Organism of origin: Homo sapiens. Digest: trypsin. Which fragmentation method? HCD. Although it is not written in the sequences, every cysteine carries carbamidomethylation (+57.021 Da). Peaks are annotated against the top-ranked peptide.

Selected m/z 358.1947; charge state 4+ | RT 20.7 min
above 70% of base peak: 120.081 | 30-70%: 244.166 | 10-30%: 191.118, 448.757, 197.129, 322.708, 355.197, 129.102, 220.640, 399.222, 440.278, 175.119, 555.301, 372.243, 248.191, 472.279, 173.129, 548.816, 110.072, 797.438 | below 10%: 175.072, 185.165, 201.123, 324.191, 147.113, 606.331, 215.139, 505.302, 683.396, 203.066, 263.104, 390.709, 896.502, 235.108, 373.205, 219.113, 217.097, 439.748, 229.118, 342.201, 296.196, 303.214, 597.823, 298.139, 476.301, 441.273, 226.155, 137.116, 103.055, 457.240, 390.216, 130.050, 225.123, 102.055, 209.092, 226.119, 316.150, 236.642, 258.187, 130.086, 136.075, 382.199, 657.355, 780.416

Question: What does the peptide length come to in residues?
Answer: It has 12 residues.

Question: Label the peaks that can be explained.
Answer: immonium H (110.07), immonium F (120.08), internal SI-CO (173.13), internal DS-CO (175.07), y(1) (175.12), a(2) (191.12), internal SI (201.12), internal DS (203.07), b(2) (219.11), y(3)^2 (220.64), internal FD-CO (235.11), internal FD (263.10), internal DSI-H2O (298.14), y(2) (303.21), internal DSI (316.15), y(5)^2 (342.20), y(6)-H2O^2 (390.22), y(6)-NH3^2 (390.71), y(6)^2 (399.22), y(7)-H2O^2 (439.75), y(7)^2 (448.76), internal VNKD (457.24), y(8)^2 (505.30), y(9)^2 (548.82), y(4) (555.30), y(10)^2 (606.33), y(5) (683.40), y(6)-NH3 (780.42), y(6) (797.44), y(7) (896.50)

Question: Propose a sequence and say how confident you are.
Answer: AFDSIVNKDHKR
Match confidence: 99%
Other possibilities: none in contention